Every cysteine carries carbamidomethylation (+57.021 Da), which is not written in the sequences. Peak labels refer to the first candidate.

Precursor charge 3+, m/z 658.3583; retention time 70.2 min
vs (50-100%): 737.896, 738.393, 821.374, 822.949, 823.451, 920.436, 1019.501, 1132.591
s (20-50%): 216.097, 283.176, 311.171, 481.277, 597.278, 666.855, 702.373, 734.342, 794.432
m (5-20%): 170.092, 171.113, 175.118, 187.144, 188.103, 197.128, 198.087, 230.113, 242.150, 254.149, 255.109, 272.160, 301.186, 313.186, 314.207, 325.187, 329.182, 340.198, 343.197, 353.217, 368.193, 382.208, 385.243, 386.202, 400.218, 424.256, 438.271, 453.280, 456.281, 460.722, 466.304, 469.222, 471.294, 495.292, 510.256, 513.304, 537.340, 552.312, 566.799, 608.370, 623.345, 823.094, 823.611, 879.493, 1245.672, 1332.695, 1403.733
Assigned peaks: 171.113 int LG | 175.118 y1 | 188.103 a3 | 198.087 b3-H2O | 216.097 b3 | 230.113 int AAS | 242.150 int GLA | 254.149 int GTL-H2O | 272.160 int GTL | 301.186 a4 | 311.171 b4-H2O | 313.186 int GLAA | 314.207 int SIL | 329.182 b4 | 343.197 int LAAS | 368.193 b5-H2O | 385.243 int TLGL | 386.202 b5 | 460.722 y8^2+ | 469.222 y3 | 481.277 b6-H2O | 510.256 y9^2+ | 552.312 b7-H2O | 566.799 y10^2+ | 597.278 y5 | 623.345 y11^2+ | 666.855 y12^2+ | 702.373 y13^2+ | 734.342 y6 | 737.896 y14^2+ | 738.393 y14^2+ M+1 | 794.432 y15^2+ | 821.374 y7 | 822.949 y16^2+ | 823.451 y16^2+ M+1 | 879.493 y17^2+ | 920.436 y8 | 1019.501 y9 | 1132.591 y10 | 1245.672 y11 | 1332.695 y12 | 1403.733 y13
Peptide: GGTLGLAASILVVSHGAYMR (0.99)
Molecular formula: C87H145N25O25S; Explained intensity: 84%; Backbone bonds with an ion: 15 of 19; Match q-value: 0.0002; Protein: Fructose-2,6-bisphosphatase TIGAR (Tigar, Q8BZA9); Location: 184-203; Protein's organism: Mus musculus; Neutral mass: 1972.053 Da

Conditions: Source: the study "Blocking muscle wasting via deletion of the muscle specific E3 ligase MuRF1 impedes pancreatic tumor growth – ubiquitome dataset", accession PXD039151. The sample was obtained from Mus musculus. The sample: material: tibialis anterior muscle (pooled); extract: diGly (K-ε-GG) ubiquitin remnant peptide enrichment. Digested with trypsin. Mass spectrometer: Orbitrap Fusion Lumos. Fragmentation method: HCD.